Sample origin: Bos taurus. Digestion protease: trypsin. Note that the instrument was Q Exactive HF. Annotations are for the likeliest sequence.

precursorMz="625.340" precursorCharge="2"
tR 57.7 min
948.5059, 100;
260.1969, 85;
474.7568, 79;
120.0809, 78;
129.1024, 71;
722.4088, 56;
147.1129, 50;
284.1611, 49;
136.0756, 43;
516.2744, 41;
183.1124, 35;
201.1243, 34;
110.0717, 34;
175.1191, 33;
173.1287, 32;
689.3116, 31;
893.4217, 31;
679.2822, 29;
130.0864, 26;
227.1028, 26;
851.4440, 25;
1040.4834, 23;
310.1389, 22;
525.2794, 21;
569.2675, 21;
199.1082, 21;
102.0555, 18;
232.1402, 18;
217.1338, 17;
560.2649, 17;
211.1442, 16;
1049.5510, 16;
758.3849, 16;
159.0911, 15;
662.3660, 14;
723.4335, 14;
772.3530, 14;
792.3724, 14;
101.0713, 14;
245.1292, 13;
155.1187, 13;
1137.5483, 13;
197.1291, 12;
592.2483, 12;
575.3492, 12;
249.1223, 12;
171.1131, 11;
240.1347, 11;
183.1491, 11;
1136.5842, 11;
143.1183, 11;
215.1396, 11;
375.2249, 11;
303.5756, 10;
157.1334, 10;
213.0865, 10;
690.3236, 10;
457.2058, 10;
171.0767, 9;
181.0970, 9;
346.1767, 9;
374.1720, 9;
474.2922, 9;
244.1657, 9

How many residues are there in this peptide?
Length: 11 residues.

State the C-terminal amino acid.
Lysine, K.

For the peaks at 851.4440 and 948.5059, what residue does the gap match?
Spacing 97.0619 -> proline (P), residue mass 97.0528.

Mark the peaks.
| m/z | ion |
|---|---|
| 147.1129 | y1 +K |
| 260.1969 | y2 +L |
| 375.2249 | y3 +D |
| 474.2922 | y4 +V |
| 722.4088 | y6 +FT |
| 851.4440 | y7 +E |
| 948.5059 | y8 +P |
| 474.7568 | y8^2 |
| 1049.5510 | y9 +T |
| 525.2794 | y9^2 |
| 1136.5842 | y10 +S |
| 201.1243 | b2 +LS |
| 129.1024 | y1-H2O |
| 130.0864 | y1-NH3 |
| 516.2744 | y9-H2O^2 |
| 183.1124 | b2-H2O |
| 284.1611 | b3-H2O |
| 173.1287 | a2 |
| 171.1131 | TP-CO internal |
| 181.0970 | TP-H2O internal |
| 199.1082 | TP internal |
| 227.1028 | PE internal |
| 249.1223 | FT internal |
| 374.1720 | PEF internal |
| 689.3116 | PEFTVD internal |
| 102.0555 | imm. E |
| 120.0809 | imm. F |

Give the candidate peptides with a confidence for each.
LSTPEFTVDLK
How sure: 99%

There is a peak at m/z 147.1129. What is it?
m/z 147.1129, ion y1, the last residue (K), charge 1+.

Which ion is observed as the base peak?
Identity of m/z 948.5059: y8 - the last 8 residues (PEFTVDLK), charge 1+.